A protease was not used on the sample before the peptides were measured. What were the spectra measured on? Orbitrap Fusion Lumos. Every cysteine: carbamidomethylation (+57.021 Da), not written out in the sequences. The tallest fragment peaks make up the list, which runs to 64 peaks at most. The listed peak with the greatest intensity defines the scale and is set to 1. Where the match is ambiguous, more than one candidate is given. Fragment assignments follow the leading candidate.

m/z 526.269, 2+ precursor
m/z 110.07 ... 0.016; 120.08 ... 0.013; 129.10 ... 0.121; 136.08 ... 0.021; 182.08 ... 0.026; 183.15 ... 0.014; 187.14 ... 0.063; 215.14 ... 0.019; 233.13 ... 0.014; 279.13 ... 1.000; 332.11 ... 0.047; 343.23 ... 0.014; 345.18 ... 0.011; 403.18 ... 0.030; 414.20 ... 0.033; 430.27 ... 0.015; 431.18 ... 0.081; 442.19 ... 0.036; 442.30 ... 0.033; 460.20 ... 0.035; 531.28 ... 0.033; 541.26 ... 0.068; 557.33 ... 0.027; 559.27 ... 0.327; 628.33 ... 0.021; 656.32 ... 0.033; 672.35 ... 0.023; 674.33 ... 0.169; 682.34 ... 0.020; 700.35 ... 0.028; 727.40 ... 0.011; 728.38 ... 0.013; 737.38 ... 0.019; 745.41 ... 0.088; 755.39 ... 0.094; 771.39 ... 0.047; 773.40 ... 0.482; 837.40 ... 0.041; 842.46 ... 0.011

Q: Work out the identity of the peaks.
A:
y1 182.08
y2 279.13
y7 837.40
b2 215.14
b3 343.23
b4 430.27
b6 674.33
b7 773.40
b6-H2O 656.32
b7-H2O 755.39
a2 187.14
a7 745.41
int(SED) 332.11
int(KSE) 345.18
int(SEDV) 431.18
int(KSED) 460.20
immonium Y 136.08

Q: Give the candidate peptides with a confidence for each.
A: TLKSEDVPY (confident)

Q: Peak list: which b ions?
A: b2, b3, b4, b6 and b7.